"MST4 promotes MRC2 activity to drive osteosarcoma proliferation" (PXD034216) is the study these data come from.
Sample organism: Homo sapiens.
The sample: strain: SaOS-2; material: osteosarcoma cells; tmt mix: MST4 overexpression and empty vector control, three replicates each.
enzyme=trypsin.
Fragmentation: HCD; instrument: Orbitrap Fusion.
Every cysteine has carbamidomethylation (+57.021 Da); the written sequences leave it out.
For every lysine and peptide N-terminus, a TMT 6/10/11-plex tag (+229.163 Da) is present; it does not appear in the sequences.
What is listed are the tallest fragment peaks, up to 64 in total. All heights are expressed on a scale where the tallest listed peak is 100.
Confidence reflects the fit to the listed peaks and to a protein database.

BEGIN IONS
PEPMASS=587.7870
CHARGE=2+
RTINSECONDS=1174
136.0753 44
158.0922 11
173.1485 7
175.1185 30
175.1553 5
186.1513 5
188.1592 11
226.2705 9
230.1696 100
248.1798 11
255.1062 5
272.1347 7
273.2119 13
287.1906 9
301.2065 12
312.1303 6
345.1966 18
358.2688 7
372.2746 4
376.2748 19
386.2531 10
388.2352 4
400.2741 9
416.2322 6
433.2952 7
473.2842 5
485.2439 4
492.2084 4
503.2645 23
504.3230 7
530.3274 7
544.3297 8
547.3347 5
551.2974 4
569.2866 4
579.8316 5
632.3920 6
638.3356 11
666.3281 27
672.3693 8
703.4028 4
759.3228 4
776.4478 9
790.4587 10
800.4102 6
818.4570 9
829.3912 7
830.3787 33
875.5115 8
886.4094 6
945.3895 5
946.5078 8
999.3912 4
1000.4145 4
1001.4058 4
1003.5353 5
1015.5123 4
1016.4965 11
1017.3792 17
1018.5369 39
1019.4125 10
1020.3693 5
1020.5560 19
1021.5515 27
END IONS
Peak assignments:
ion	m/z
y1 +R	175.1185
y7	830.3787
b1 +N[Deamidated]	345.1966
b2 +A	416.2322
b3 +S	503.2645
b4 +Y	666.3281
b5 +Y	829.3912
b6 +G	886.4094
y1-NH3	158.0922
y2-NH3	272.1347
a2	388.2352
a4	638.3356
imm Y	136.0753
intact tag	230.1696
Best candidate: N[Deamidated]ASYYGNR (confident, 99%)
Elemental formula: C48[13C]4H76N13[15N]O17 | Calculated mass: 1173.5617 Da | Share of listed intensity explained: 43%